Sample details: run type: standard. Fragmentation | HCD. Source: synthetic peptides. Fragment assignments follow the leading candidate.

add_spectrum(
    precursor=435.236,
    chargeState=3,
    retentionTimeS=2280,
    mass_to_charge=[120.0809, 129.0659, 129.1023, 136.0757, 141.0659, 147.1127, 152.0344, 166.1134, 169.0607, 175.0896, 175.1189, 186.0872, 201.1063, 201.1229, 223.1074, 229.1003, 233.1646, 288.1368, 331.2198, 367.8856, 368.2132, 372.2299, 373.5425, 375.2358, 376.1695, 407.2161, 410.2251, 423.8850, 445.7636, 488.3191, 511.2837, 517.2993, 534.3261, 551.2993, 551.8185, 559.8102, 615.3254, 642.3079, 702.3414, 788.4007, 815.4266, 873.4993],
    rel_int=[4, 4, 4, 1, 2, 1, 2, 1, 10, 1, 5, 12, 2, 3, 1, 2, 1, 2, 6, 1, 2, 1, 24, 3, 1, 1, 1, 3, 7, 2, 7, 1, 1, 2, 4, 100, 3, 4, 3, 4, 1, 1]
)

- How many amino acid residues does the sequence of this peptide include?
  11 residues.

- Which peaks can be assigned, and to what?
  y1 at 175.1189, y2 at 331.2198, y2^2 at 166.1134, y6^2 at 372.2299, y7^2 at 445.7636, y8^2 at 511.2837, y9^2 at 559.8102, y9^3 at 373.5425, b2 at 186.0872, y7-NH3 at 873.4993, y9-NH3^2 at 551.2993, y10-NH3^2 at 615.3254, b2-NH3 at 169.0607, PM-CO internal at 201.1063, PM internal at 229.1003, PMF internal at 376.1695, imm(F) at 120.0809

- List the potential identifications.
  GQPMFLALDRR [secure]